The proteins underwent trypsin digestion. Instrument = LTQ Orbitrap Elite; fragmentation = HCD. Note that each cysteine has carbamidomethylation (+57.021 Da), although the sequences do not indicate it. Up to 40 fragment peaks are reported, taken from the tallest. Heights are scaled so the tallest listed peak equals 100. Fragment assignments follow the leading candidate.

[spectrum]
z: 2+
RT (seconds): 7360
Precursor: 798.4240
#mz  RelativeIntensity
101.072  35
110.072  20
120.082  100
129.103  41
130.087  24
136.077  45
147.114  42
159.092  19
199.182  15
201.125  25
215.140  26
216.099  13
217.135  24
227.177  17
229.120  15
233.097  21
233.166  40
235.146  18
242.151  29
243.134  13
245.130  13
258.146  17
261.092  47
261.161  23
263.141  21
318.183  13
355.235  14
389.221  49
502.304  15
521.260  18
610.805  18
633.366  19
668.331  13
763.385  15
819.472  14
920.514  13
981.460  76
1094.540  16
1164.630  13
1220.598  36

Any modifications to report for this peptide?
The answer is no.

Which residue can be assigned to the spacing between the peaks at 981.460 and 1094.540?
The residue mass of leucine or isoleucine (L/I) is 113.084, which matches the gap of 113.080.

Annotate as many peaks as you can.
immonium Q: 101.072
immonium F: 120.082
y1-H2O: 129.103
y1-NH3: 130.087
y1: 147.114
internal-LL-CO: 199.182
internal-LL: 227.177
a2: 233.166
internal-LQ: 242.151
y2-H2O: 258.146
b2: 261.161
internal-LQL: 355.235
b3: 389.221
b4: 502.304
y5: 521.260
y6: 668.331
y9: 981.460
y10: 1094.540

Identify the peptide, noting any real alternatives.
- FLQLLPSEFSGTEK	very strong

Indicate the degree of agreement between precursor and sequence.
A theoretical m/z of 798.4194 puts the error at +5.7 ppm.

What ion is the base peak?
Assignment for m/z 120.082: immonium F, i.e. the immonium ion of phenylalanine.

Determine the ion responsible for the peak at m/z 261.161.
Peak at m/z 261.161, assigned b2: the first 2 residues (FL), charge 1+.

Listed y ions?
y1, y5, y6, y9 and y10.